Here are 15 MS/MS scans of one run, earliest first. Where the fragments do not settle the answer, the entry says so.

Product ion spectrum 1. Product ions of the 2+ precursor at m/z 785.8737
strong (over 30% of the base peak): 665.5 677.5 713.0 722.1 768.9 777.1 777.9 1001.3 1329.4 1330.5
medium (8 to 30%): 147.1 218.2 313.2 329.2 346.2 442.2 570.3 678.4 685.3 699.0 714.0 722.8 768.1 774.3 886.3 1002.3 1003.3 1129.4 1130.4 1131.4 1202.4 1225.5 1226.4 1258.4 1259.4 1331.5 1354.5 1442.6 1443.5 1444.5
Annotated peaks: 147.1 [y1 +K], 218.2 [y2 +A], 346.2 [y3 +Q], 886.3 [y7], 1001.3 [y8 +D], 1129.4 [y9 +K], 1258.4 [y10 +E], 1329.4 [y11 +A], 665.5 [y11(2+)], 1442.6 [y12 +L], 722.1 [y12(2+)], 313.2 [b3 +KLA], 442.2 [b4 +E], 570.3 [b5 +K], 685.3 [b6 +D], 1225.5 [b10], 677.5 [b11(2+) +Q], 713.0 [b12(2+) or y12-H2O(2+)], 777.1 [p-H2O(2+)], 1002.3 [y8 isotope], 1259.4 [y10 isotope]
Assignment: KLAEKDEEMEQAK and a sodium ion in place of a proton (+21.982 Da), position not fixed by the fragments
Estimated probability: 0.90

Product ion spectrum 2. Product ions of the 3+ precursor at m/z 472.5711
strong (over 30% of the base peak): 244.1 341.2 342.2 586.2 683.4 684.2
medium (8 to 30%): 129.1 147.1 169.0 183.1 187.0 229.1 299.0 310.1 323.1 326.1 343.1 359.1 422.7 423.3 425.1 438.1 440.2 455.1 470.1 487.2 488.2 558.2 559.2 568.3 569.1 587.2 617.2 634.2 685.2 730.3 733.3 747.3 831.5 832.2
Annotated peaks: 147.1 [y1 +K], 341.2 [y3 +PP], 455.1 [y4 +N], 683.4 [y6 +PM], 359.1 [b3 +KDD], 487.2 [b4 +Q], 733.3 [b6 +VF], 129.1 [y1-H2O], 323.1 [y3-H2O], 438.1 [y4-NH3], 470.1 [b4-NH3], 558.2 [a5], 244.1 [y2 or b2], 568.3 [b5-H2O or y5-H2O], 586.2 [y5 or b5], 488.2 [b4 isotope], 684.2 [y6 isotope]
Assignment: KDDQVFPMNPPK
Estimated probability: 0.99
Order not shown by the fragments: K1-D3, V5-F6, P7-M8

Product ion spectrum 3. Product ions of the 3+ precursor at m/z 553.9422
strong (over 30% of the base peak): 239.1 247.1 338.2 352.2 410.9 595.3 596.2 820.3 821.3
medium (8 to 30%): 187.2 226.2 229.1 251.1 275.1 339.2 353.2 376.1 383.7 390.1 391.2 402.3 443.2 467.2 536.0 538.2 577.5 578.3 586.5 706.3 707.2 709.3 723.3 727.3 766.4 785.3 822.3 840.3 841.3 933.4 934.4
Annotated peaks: 338.2 [y2 +YR], 467.2 [y3 +E], 538.2 [y4 +A], 595.3 [y5 +G], 723.3 [y6 +Q], 820.3 [y7 +P], 410.9 [y7(2+)], 933.4 [y8 +L], 536.0 [y9(2+) +H], 586.5 [y10(2+) +T], 766.4 [y13(2+) +YT[Dehydrated]L], 376.1 [b3 +EYT[Dehydrated]], 727.3 [b6 +LTH], 840.3 [b7 +L], 706.3 [y6-NH3], 275.1 [b2-H2O], 709.3 [b6-H2O], 596.2 [y5 isotope], 821.3 [y7 isotope], 934.4 [y8 isotope]
Assignment: EYT[Dehydrated]LTHLPQGAEYR
Estimated probability: 0.45
Lower-ranked matches: EYTLT[Dehydrated]HLPQGAEYR, probability 0.25; E[Dehydrated]YTLTHLPQGAEYR, probability 0.20; none of these, probability 0.10
The fragments leave the site open.

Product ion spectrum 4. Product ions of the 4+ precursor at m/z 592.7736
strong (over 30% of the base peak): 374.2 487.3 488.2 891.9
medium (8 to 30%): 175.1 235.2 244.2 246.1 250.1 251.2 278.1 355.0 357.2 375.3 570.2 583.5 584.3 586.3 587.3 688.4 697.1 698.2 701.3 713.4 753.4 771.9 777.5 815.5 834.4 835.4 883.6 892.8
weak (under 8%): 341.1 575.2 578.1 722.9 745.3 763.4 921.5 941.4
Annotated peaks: 175.1 [y1 +R], 246.1 [y2 +A], 374.2 [y3 +Q], 487.3 [y4 +I], 244.2 [y4(2+)], 586.3 [y5 +V], 701.3 [y6 +D], 815.5 [y7 +N], 278.1 [b2 +NY], 713.4 [b11(2+)], 777.5 [b12(2+) +Q], 834.4 [b13(2+) +N], 891.9 [b14(2+) +D], 941.4 [b15(2+) +V], 357.2 [y3-NH3], 250.1 [a2], 375.3 [y3 isotope], 488.2 [y4 isotope]
Assignment: NYLHQWMCHPDQNDVIQAR
Estimated probability: 0.99
Order not shown by the fragments: N1-Y2, L3-D11

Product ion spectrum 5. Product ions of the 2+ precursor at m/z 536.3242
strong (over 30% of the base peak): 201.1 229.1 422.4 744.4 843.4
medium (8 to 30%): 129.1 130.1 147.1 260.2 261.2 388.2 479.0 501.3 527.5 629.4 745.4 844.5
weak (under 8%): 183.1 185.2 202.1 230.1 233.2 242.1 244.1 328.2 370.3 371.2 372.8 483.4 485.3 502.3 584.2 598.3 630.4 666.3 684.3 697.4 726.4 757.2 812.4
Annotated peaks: 147.1 [y1 +K], 260.2 [y2 +L], 388.2 [y3 +Q], 501.3 [y4 +L], 629.4 [y5 +K], 744.4 [y6 +D], 372.8 [y6(2+)], 843.4 [y7 +V], 422.4 [y7(2+)], 479.0 [y8(2+) +L], 229.1 [b2 +DL], 328.2 [b3 +V], 684.3 [b6 +DKL], 812.4 [b7 +Q], 129.1 [y1-H2O], 242.1 [y2-H2O], 370.3 [y3-H2O], 371.2 [y3-NH3], 483.4 [y4-H2O], 726.4 [y6-H2O], 666.3 [b6-H2O], 201.1 [a2], 527.5 [p-H2O(2+)], 502.3 [y4 isotope], 630.4 [y5 isotope], 745.4 [y6 isotope], 844.5 [y7 isotope]
Assignment: DLVDKLQLK
Estimated probability: 0.99
Order not shown by the fragments: none

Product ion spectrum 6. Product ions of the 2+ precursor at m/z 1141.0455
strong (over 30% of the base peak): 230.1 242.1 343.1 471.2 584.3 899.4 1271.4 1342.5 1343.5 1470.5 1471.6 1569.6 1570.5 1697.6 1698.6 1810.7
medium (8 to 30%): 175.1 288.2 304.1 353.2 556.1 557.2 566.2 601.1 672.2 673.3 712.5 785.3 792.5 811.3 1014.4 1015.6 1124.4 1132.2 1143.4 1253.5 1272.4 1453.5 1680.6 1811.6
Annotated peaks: 175.1 [y1 +R], 304.1 [y2 +E], 601.1 [y5 +D[Dehydrated]AE], 672.2 [y6 +A], 785.3 [y7 +L], 899.4 [y8 +N], 1014.4 [y9 +D], 1271.4 [y11 +EQ], 1342.5 [y12 +A], 1470.5 [y13 +Q], 1569.6 [y14 +V], 1697.6 [y15 +Q], 1810.7 [y16 +L], 230.1 [b2 +ND], 343.1 [b3 +L], 471.2 [b4 +Q], 584.3 [b5 +L], 712.5 [b6 +Q], 811.3 [b7 +V], 1124.4 [y10-H2O], 1253.5 [y11-H2O], 1453.5 [y13-NH3], 566.2 [b5-H2O], 556.1 [a5], 1680.6 [b15 or y15-NH3], 1132.2 [p-H2O(2+)], 1272.4 [y11 isotope], 1343.5 [y12 isotope], 1471.6 [y13 isotope], 1570.5 [y14 isotope], 1698.6 [y15 isotope], 1811.6 [y16 isotope]
Assignment: NDLQLQVQAEQDNLAD[Dehydrated]AEER
Estimated probability: 0.65
Lower-ranked matches: NDLQLQVQAEQDNLADAE[Dehydrated]ER, probability 0.20; none of these, probability 0.15
The fragments leave the site open.

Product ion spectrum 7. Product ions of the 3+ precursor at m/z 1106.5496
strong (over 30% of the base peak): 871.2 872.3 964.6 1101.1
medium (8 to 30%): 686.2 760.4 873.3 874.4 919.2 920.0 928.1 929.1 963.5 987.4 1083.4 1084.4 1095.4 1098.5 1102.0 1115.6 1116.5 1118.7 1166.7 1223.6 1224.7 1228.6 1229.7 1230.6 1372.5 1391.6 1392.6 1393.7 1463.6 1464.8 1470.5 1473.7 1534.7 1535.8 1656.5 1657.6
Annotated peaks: 760.4 [y7], 987.4 [y9 +NL], 1115.6 [y10 +Q], 1228.6 [y11 +L], 1391.6 [y12 +Y], 1223.6 [y23(2+)], 871.2 [b7], 1083.4 [b9 +PD], 686.2 [b12(2+) +GTE], 928.1 [b17(2+)], 963.5 [b18(2+) +A], 1098.5 [y10-NH3], 1463.6 [b27-H2O(2+)], 1084.4 [b9 isotope], 1116.5 [y10 isotope]
Assignment: QREEQAEPDGTEVADKAAYLQNLNSADLLK at M+1
Estimated probability: 0.80
Lower-ranked matches: none of these, probability 0.20

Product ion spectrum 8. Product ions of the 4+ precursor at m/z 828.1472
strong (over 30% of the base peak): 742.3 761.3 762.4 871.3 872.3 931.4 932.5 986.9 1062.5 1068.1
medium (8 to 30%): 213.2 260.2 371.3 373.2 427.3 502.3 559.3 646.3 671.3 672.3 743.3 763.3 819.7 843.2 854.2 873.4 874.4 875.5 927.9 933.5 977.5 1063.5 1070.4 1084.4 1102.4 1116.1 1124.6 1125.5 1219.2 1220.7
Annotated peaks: 260.2 [y2 +LK], 373.2 [y3 +L], 559.3 [y5 +AD], 646.3 [y6 +S], 761.3 [y7 +N[Deamidated]], 874.4 [y8 +L], 931.4 [y9 +G], 1062.5 [y10 +M], 671.3 [b5], 742.3 [b6 +A], 871.3 [b7 +E], 843.2 [b15(2+)], 986.9 [b18(2+) +KSA], 1068.1 [b19(2+) +Y], 1124.6 [b20(2+) +L], 854.2 [b7-NH3], 977.5 [b18-H2O(2+)], 762.4 [y7 isotope], 872.3 [b7 isotope], 875.5 [y8 isotope], 932.5 [y9 isotope], 1063.5 [y10 isotope]
Assignment: QREEQAEPDGTEEADKSAYLMGLN[Deamidated]SADLLK
Estimated probability: 0.85
Lower-ranked matches: none of these, probability 0.15
Order not shown by the fragments: Q1-Q5, P8-D15, K16-A18, A26-D27, L29-K30

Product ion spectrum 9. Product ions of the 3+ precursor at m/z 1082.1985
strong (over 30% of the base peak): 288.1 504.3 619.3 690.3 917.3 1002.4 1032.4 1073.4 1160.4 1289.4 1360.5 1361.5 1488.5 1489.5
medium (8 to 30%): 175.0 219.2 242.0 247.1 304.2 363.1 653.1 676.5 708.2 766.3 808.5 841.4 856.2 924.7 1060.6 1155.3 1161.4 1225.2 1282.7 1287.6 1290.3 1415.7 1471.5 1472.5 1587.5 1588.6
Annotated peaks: 175.0 [y1 +R], 304.2 [y2 +E], 504.3 [y4 +AE], 619.3 [y5 +D], 690.3 [y6 +A], 917.3 [y8 +NL], 1032.4 [y9 +D], 1160.4 [y10 +Q], 1289.4 [y11 +E], 1360.5 [y12 +A], 1488.5 [y13 +Q], 1587.5 [y14 +V], 247.1 [b2 +M[Oxidation]V], 1287.6 [b11], 1415.7 [b12 +Q], 708.2 [b12(2+)], 1471.5 [y13-NH3], 219.2 [a2], 1161.4 [y10 isotope], 1290.3 [y11 isotope], 1361.5 [y12 isotope], 1472.5 [y13-NH3 isotope], 1489.5 [y13 isotope], 1588.6 [y14 isotope]
Assignment: M[Oxidation]VSLLQEKNDLQLQVQAEQDNLADAEER at M+1
Estimated probability: 0.80
Lower-ranked matches: none of these, probability 0.20

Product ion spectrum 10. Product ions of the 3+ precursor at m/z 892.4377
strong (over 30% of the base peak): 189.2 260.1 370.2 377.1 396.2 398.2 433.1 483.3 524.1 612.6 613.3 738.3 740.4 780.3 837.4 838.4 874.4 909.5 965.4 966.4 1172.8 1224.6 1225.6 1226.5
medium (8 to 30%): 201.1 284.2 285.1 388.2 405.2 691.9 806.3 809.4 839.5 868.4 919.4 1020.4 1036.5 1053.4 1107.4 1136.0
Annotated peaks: 189.2 [y2 +GL], 260.1 [y3 +A], 388.2 [y4 +Q], 1224.6 [y13], 613.3 [y13(2+)], 524.1 [b4], 806.3 [b8], 919.4 [b9 +L], 1020.4 [b10 +T], 1107.4 [b11 +S], 370.2 [y4-H2O], 377.1 [b3-H2O], 1225.6 [y13 isotope]
Assignment: FSC[Carbamidomethyl]EPAGGLTSLTEPPKGPGFGVQAGL at M+1
Estimated probability: 0.35
Lower-ranked matches: FSC[Carbamidomethyl]EPAGGLTSLTEPPKGPGFGVQ[Deamidated]AGL, probability 0.10; none of these, probability 0.55
Either deamidation, or the instrument picked a heavier isotope.

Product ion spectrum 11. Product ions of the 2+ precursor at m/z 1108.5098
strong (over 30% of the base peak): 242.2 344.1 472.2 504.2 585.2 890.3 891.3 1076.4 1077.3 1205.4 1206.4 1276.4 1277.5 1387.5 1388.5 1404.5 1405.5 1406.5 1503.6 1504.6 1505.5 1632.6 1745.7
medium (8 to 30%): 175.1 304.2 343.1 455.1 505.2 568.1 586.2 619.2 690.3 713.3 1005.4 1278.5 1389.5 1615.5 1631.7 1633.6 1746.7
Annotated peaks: 175.1 [y1 +R], 304.2 [y2 +E], 504.2 [y4 +AE], 619.2 [y5 +D], 690.3 [y6 +A], 890.3 [y8 +SL], 1005.4 [y9 +D], 1076.4 [y10 +A], 1205.4 [y11 +E], 1276.4 [y12 +A], 1404.5 [y13 +Q], 1503.6 [y14 +V], 1631.7 [y15 +Q], 343.1 [b3 +NDL], 472.2 [b4 +Q[Deamidated]], 585.2 [b5 +L], 713.3 [b6 +Q], 455.1 [b4-NH3], 568.1 [b5-NH3], 505.2 [y4 isotope], 586.2 [b5 isotope], 891.3 [y8 isotope], 1077.3 [y10 isotope]
Assignment: NDLQ[Deamidated]LQVQAEADSLADAEER
Estimated probability: 0.50
Lower-ranked matches: N[Deamidated]DLQLQVQAEADSLADAEER, probability 0.35; none of these, probability 0.15
The fragments leave the site open.

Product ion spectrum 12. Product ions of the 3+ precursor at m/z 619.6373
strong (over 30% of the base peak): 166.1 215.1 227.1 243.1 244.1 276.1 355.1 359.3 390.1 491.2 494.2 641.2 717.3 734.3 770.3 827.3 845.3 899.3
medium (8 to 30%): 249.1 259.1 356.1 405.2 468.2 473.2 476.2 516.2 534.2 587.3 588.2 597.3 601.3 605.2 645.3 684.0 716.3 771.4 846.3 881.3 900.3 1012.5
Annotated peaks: 166.1 [y1 +F], 494.2 [y4 +KEA], 641.2 [y5 +F], 770.3 [y6 +E], 899.3 [y7 +E], 1012.5 [y8 +I], 684.0 [y11(2+) +PEQ], 734.3 [y12(2+) +T], 243.1 [b2 +IE], 390.1 [b3 +F], 491.2 [b4 +T], 588.2 [b5 +P], 717.3 [b6 +E], 845.3 [b7 +Q], 476.2 [y4-H2O], 881.3 [y7-H2O], 473.2 [b4-H2O], 215.1 [a2], 771.4 [y6 isotope], 900.3 [y7 isotope]
Assignment: IEFTPEQIEEFKEAF
Estimated probability: 0.99
Order not shown by the fragments: I1-E2, K12-A14

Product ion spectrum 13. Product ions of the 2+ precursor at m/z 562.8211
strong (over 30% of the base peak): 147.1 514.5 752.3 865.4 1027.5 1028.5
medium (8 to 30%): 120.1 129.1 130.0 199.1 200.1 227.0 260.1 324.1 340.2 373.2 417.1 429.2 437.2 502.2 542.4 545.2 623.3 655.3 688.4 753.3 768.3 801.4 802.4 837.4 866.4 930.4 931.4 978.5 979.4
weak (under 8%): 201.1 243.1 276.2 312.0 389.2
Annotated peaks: 147.1 [y1 +K], 260.1 [y2 +L], 373.2 [y3 +L], 502.2 [y4 +E], 688.4 [y5 +W], 801.4 [y6 +I], 930.4 [y7 +E], 1027.5 [y8 +P], 514.5 [y8(2+)], 324.1 [b3 +PPE], 437.2 [b4 +I], 623.3 [b5 +W], 752.3 [b6 +E], 865.4 [b7 +L], 978.5 [b8 +L], 129.1 [y1-H2O], 243.1 [y2-NH3], 837.4 [a7], 753.3 [b6 isotope], 802.4 [y6 isotope], 866.4 [b7 isotope], 931.4 [y7 isotope], 979.4 [b8 isotope], 1028.5 [y8 isotope]
Assignment: PPEIWELLK
Estimated probability: 0.99
Order not shown by the fragments: none

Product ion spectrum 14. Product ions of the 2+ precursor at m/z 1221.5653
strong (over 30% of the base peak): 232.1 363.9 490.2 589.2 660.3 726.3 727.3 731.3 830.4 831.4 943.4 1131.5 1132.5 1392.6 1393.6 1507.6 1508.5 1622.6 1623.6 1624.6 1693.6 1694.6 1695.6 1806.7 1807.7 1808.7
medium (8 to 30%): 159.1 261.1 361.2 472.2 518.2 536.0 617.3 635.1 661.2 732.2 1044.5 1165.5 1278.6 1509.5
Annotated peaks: 232.1 [y2 +GR], 361.2 [y3 +E], 490.2 [y4 +E], 589.2 [y5 +V], 660.3 [y6 +A], 731.3 [y7 +A], 830.4 [y8 +V], 943.4 [y9 +I], 1044.5 [y10 +T], 1131.5 [y11 +S], 1278.6 [y12 +F], 1393.6 [y13 +N[Deamidated]], 1508.5 [y14 +D], 1623.6 [y15 +D], 1694.6 [y16 +A], 1807.7 [y17 +L], 536.0 [b5], 635.1 [b6 +V], 472.2 [y4-H2O], 518.2 [b5-H2O], 617.3 [b6-H2O], 1693.6 [b16-H2O], 732.2 [y7 isotope], 1509.5 [y14 isotope], 1624.6 [y15 isotope], 1695.6 [y16 isotope], 1808.7 [y17 isotope]
Assignment: TASEM[Oxidation]VLADDN[Deamidated]FSTIVAAVEEGR
Estimated probability: 0.80
Lower-ranked matches: TASEM[Oxidation]VLADDNFSTIVAAVEEGR at M+1, probability 0.05; none of these, probability 0.15
Either deamidation, or the instrument picked a heavier isotope.

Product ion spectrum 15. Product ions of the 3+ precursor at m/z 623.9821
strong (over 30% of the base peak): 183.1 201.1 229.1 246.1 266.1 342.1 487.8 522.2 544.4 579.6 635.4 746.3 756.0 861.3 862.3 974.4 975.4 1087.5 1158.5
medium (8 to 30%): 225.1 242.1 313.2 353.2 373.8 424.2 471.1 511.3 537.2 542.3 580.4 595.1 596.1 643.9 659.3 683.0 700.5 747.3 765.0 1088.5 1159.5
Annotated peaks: 246.1 [y2 +AR], 522.2 [y4 +FE], 659.3 [y5 +H], 746.3 [y6 +S], 373.8 [y6(2+)], 861.3 [y7 +D], 974.4 [y8 +I], 487.8 [y8(2+)], 1087.5 [y9 +L], 544.4 [y9(2+)], 1158.5 [y10 +A], 579.6 [y10(2+)], 643.9 [y11(2+) +Q], 700.5 [y12(2+) +L], 765.0 [y13(2+) +E], 342.1 [b3 +D[Dehydrated]LM], 471.1 [b4 +E], 183.1 [a2], 862.3 [y7 isotope], 975.4 [y8 isotope], 1088.5 [y9 isotope], 1159.5 [y10 isotope]
Assignment: D[Dehydrated]LMELQALIDSHFEAR
Estimated probability: 0.60
Lower-ranked matches: DLME[Dehydrated]LQALIDSHFEAR, probability 0.30
The fragments leave the site open.

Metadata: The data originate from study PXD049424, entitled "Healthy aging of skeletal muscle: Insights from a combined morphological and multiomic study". The biological material was derived from Homo sapiens. Sample details: material: skeletal muscle biopsy; clinical group: healthy (no neuromuscular disorder); extract: whole tissue protein lysate, tryptic digest. Digest: trypsin. Measured on Orbitrap Fusion Lumos (HCD). The fragment scans are low resolution (about ±0.5 m/z).